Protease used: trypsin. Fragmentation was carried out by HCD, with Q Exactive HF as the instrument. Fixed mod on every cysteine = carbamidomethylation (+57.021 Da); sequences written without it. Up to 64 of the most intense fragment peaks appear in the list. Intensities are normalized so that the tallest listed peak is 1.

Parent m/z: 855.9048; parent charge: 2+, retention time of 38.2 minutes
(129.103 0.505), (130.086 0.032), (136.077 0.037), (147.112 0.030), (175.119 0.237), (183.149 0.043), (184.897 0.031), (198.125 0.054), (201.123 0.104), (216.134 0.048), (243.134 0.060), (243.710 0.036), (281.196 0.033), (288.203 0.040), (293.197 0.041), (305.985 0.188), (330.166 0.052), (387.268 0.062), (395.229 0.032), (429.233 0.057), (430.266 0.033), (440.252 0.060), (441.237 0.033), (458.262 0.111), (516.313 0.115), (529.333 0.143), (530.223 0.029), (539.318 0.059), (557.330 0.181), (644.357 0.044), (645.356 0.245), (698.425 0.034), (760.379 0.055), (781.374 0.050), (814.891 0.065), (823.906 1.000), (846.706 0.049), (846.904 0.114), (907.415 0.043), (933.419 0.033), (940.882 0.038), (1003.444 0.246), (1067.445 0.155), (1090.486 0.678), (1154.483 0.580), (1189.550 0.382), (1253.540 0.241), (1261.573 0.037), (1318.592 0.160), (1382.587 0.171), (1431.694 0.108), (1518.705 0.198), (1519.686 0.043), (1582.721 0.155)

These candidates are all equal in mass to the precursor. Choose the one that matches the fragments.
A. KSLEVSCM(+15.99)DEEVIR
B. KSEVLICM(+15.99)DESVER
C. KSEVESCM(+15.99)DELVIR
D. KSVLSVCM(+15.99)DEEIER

Best fit: A

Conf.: almost certain, 99%
Marked peaks: [(175.119, "y(1)"), (198.125, "b(2)-H2O"), (201.123, "SL internal"), (216.134, "b(2)"), (243.134, "LE internal"), (288.203, "y(2)"), (330.166, "SLE internal"), (387.268, "y(3)"), (429.233, "SLEV internal"), (430.266, "a(4)"), (440.252, "b(4)-H2O"), (441.237, "b(4)-NH3"), (458.262, "b(4)"), (516.313, "y(4)"), (529.333, "a(5)"), (539.318, "b(5)-H2O"), (557.330, "b(5)"), (644.357, "b(6)"), (645.356, "y(5)"), (760.379, "y(6)"), (823.906, "parent-CH4SO++"), (846.904, "parent-H2O++"), (907.415, "y(7)"), (933.419, "b(8)-H2O"), (1003.444, "y(8)-CH4SO"), (1067.445, "y(8)"), (1090.486, "y(9)-CH4SO"), (1154.483, "y(9)"), (1189.550, "y(10)-CH4SO"), (1253.540, "y(10)"), (1318.592, "y(11)-CH4SO"), (1382.587, "y(11)"), (1518.705, "y(13)-CH4SO"), (1519.686, "b(13)-NH3"), (1582.721, "y(13)")]